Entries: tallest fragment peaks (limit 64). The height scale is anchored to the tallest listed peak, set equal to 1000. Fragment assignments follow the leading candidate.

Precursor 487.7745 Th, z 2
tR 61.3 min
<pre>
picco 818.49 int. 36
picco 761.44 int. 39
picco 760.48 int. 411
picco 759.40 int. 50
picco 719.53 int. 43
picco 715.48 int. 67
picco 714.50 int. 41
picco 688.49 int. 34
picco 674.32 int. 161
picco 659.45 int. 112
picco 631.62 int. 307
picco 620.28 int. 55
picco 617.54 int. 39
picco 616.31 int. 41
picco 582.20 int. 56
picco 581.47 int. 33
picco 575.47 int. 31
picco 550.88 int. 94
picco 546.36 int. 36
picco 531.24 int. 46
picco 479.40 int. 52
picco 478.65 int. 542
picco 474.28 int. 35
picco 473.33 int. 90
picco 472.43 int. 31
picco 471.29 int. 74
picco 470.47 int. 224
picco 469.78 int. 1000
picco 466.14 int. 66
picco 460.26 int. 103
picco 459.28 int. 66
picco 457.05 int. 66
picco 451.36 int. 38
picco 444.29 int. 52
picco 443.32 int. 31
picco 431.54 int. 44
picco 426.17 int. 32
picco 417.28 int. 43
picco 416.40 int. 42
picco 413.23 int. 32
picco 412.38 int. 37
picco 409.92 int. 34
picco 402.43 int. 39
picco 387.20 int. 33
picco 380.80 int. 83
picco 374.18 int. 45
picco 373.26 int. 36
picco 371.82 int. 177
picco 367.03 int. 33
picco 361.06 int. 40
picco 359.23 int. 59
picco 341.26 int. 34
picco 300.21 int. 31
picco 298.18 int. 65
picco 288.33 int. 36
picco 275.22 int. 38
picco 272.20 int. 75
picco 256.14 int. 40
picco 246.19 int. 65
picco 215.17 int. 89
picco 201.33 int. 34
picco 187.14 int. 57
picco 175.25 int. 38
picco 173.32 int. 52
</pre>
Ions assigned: 175.25 (y1 +R), 246.19 (y2 +A), 359.23 (y3 +I), 473.33 (y4 +N), 659.45 (y5 +W), 760.48 (y6 +T), 380.80 (y6 2+), 215.17 (b2 +LT), 616.31 (b5 +TWN), 341.26 (y3-H2O), 371.82 (y6-H2O 2+), 298.18 (b3-H2O), 187.14 (a2), 478.65 (precursor-H2O 2+), 761.44 (y6 13C)
Peptide call: LTTWNIAR
Reliability: 99%
Modifications: none | Formula: C44H71N13O12 | Calculated monoisotopic mass: 973.5345 Da | Explained intensity: 34% | Protein: Penicillin acylase family protein (MXAN_2906, Q1D8A6) | Position in protein: 436-443 | Protein's organism: Myxococcus xanthus | Observed mass: 973.534 Da | Cleavage: one end was not made by the enzyme | Order not shown by the fragments: L1-T2

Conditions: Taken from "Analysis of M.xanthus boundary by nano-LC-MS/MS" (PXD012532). The sample is from Myxococcus xanthus DK 1622. Recorded for this sample: strain: DK1622; material: colony cells from interaction zone; medium: CTT agar (1.5%); pairing: wild type with wild type (non-boundary); genotype: wild type. The peptides come from proteins digested with trypsin. Instrument and fragmentation method: LTQ Orbitrap Velos, CID. Expect fragment mass errors of up to 0.5 m/z.